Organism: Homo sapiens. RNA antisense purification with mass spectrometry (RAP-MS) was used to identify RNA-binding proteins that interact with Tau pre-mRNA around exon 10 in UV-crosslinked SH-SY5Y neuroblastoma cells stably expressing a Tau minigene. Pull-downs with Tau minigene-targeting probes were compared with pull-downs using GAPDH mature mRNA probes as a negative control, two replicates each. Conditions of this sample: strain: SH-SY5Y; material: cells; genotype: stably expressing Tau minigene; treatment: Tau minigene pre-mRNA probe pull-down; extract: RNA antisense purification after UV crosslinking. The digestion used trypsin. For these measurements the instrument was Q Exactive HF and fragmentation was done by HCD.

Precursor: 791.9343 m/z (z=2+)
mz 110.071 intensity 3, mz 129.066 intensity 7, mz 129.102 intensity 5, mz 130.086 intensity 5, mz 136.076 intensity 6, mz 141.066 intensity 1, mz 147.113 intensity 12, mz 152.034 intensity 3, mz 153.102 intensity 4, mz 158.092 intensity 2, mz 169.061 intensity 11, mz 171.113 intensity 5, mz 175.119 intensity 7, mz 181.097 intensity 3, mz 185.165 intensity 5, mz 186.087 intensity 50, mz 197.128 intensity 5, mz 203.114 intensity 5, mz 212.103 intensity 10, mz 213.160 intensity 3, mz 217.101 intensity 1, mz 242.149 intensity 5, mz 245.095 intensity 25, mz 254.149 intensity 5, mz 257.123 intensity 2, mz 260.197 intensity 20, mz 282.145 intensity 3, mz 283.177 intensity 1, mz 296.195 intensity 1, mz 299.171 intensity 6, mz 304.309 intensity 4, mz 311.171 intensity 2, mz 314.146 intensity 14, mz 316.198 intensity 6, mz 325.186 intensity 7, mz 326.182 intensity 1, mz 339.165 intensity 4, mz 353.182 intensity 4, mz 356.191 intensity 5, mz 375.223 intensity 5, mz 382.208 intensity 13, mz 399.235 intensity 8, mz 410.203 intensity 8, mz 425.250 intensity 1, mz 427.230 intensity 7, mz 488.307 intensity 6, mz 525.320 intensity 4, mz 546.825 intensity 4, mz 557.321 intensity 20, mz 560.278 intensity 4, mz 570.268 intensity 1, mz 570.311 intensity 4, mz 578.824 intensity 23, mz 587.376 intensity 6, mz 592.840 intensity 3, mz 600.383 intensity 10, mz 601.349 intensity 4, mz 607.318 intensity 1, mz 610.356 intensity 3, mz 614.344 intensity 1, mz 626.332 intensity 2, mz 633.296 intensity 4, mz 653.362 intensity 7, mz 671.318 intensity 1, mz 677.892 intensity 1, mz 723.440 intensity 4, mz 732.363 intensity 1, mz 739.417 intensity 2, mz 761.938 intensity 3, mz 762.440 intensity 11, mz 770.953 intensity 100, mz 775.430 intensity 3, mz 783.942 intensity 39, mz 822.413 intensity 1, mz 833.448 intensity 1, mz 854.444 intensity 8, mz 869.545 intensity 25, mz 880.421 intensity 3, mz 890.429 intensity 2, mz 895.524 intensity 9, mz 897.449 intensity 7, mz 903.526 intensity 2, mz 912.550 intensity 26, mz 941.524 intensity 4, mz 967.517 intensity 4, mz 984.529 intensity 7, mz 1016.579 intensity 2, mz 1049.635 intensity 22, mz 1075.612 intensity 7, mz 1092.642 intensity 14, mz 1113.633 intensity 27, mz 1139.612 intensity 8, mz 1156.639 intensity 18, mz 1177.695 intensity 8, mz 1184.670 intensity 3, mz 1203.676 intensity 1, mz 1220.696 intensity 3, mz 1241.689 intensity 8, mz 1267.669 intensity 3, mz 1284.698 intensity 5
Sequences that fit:
* GQIGAPM(+15.99)PGK(+43.01)VIDIK 0.90
Modified residues: oxidation on M7 and carbamylation on K10
Molecular formula: C69H119N19O21S
Precursor mass error: -0.5 ppm
Share of listed intensity explained: 37%
Backbone bonds with an ion: 10 of 14
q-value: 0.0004
From protein: Pyruvate carboxylase, mitochondrial (PC, P11498)
Protein positions: 1110-1124
Species: Homo sapiens
Assignments: 147.113: y1, 260.197: y2, 375.223: y3, 488.307: y4, 587.376: y5, 912.550: y8, 1156.639: y10, 578.824: y10 2+, 614.344: y11 2+, 1284.698: y12, 186.087: b2, 299.171: b3, 356.191: b4, 427.230: b5, 671.318: b7, 129.102: y1-H2O, 130.086: y1-NH3, 895.524: y8-NH3, 1092.642: y10-CH4SO, 1139.612: y10-NH3, 546.825: y10-CH4SO 2+, 570.311: y10-NH3 2+, 1220.696: y12-CH4SO, 1267.669: y12-NH3, 169.061: b2-NH3, 282.145: b3-NH3, 339.165: b4-NH3, 410.203: b5-NH3, 607.318: b7-CH4SO, 158.092: a2, 399.235: a5, 242.149: int. IGA, 326.182: int. PGK(+43.01), 425.250: int. PGK(+43.01)V, 570.268: int. PM(+15.99)PGK(+43.01), 653.362: int. PGK(+43.01)VID